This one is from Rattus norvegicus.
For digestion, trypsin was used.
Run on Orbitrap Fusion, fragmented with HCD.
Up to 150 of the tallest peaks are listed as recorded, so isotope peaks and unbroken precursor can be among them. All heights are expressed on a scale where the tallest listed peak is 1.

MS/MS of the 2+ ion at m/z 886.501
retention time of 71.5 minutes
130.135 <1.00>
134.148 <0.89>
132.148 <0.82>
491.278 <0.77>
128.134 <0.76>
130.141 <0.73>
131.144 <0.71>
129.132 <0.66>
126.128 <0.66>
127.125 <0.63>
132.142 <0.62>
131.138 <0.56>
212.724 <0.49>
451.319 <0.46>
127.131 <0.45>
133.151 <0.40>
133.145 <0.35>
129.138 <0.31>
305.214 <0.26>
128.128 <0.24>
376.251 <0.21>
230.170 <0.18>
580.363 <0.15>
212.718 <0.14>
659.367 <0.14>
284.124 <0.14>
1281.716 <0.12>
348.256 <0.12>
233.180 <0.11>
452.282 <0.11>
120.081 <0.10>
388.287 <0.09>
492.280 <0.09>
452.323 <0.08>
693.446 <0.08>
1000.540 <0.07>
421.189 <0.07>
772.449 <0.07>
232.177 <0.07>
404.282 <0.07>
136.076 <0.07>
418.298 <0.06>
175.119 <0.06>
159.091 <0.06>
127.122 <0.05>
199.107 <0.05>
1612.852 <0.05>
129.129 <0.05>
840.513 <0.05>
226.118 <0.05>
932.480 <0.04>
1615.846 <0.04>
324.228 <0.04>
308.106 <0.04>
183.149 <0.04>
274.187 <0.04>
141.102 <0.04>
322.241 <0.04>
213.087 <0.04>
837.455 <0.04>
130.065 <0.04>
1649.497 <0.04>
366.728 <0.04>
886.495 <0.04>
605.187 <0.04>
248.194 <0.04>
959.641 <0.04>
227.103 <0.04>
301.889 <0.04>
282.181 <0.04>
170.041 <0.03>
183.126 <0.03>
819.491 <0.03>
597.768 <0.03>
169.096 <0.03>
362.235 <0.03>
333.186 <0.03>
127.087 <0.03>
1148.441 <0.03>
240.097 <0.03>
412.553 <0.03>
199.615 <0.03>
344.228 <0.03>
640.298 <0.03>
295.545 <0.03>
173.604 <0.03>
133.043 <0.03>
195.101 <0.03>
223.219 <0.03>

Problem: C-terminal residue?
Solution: K, that is, lysine.

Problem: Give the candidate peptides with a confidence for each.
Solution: [TMTpro]-ADPALC[Carbamidomethyl]FLEK[TMTpro]
Probability correct: 99%

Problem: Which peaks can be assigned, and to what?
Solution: 120.081 F immonium | 126.128 reporter | 127.122 reporter | 127.125 reporter | 127.131 reporter | 128.128 reporter | 128.134 reporter | 129.129 reporter | 129.132 reporter | 129.138 reporter | 130.135 reporter | 130.141 reporter | 131.138 reporter | 131.144 reporter | 132.142 reporter | 132.148 reporter | 133.043 C(cam) immonium | 133.145 reporter | 133.151 reporter | 134.148 reporter | 141.102 PA-CO internal | 169.096 PA internal | 213.087 DP internal | 282.181 PAL internal | 284.124 DPA internal | 305.214 tag ion | 308.106 C[Carbamidomethyl]F internal | 348.256 a1 | 376.251 b1 | 421.189 LC[Carbamidomethyl]F internal | 451.319 y1 | 452.323 y1 M+1 | 491.278 b2 | 492.280 b2 M+1 | 580.363 y2 | 659.367 b4 | 693.446 y3 | 772.449 b5 | 840.513 y4 | 886.495 prec^2+ | 932.480 b6 | 1000.540 y5 | 1281.716 y8

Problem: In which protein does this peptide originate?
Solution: Chromodomain-helicase-DNA-binding protein 6 (Chd6, D3ZA12), residues 1301 to 1310 (other genes whose proteins hold it: 1).

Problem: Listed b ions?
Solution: b1, b2, b4, b5 and b6.

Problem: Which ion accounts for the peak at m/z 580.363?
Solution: At m/z 580.363: y2, corresponding to the last 2 residues (EK), charge 1+.